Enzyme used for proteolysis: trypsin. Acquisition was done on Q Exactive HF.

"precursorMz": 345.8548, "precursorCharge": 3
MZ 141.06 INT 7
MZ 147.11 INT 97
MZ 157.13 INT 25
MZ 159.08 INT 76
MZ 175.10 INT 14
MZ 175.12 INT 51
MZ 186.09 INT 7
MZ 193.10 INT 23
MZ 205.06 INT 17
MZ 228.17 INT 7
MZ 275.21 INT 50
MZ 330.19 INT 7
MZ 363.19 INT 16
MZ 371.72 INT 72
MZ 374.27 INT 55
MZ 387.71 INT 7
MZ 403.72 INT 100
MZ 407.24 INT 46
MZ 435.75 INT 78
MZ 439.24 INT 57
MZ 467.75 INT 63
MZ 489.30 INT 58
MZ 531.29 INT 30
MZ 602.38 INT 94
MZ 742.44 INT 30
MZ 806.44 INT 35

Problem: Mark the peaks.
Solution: 147.11 = y1 +K; 275.21 = y2 +K; 374.27 = y3 +V; 489.30 = y4 +D; 602.38 = y5 +L; 806.44 = y7 +GM[+15.9949]; 403.72 = y7 2+; 439.24 = y8 2+ +A; 467.75 = y9 2+ +G; 159.08 = b2 +TG; 742.44 = y7-CH4SO; 371.72 = y7-CH4SO 2+; 407.24 = y8-CH4SO 2+; 435.75 = y9-CH4SO 2+; 141.06 = b2-H2O; 186.09 = int GAG; 205.06 = int GM[+15.9949]; 228.17 = int VK

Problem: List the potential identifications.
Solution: TGAGM[+15.9949]LDVKK (very strong)

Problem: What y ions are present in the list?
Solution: y1, y2, y3, y4, y5, y7, y8 and y9.

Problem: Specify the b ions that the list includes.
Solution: b2.